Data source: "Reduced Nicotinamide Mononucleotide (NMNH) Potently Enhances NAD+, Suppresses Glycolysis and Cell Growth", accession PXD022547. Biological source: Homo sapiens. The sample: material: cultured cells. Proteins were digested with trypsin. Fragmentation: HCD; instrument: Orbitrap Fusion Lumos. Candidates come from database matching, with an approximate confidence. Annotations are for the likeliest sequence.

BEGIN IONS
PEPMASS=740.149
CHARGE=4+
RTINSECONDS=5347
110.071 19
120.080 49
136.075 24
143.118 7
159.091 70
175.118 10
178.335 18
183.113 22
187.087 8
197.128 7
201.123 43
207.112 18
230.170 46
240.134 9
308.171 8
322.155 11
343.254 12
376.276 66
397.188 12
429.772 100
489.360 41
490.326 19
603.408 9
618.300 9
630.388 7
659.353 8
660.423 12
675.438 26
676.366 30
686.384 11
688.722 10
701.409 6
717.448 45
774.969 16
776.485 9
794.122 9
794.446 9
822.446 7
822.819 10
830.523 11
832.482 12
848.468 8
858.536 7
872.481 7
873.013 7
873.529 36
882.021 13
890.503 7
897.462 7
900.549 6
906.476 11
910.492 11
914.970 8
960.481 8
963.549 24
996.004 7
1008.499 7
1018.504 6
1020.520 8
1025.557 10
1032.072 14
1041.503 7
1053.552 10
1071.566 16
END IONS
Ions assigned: immonium W = 159.091, y1 = 376.276, immonium F = 120.080, intact tag = 230.170, a2 = 201.123, y2 = 489.360, y3 = 675.438, y12^2 = 963.549, immonium Y = 136.075, immonium H = 110.071, y9^2 = 774.969, y13^2 = 1032.072, y11^2 = 882.021, y10^2 = 832.482, b3-H2O = 397.188, y18^3 = 910.492, y4 = 776.485, y17^3 = 848.468, int GLH = 308.171, b14-H2O^2 = 960.481, y11-H2O^2 = 873.013
Assignment: EVWYFGLHYVDNK[TMT6plex]GFPTWLK[TMT6plex]
Assignment confidence: very high, 99%
Formula: C140[13C]8H207N29[15N]2O33
Intensity explained: 47%
Bonds covered: 11 of 19
Protein's organism: Homo sapiens
Neutral mass: 2956.567 Da
Stretches of unproven order: E1-V2, Y4-L7, N12-P16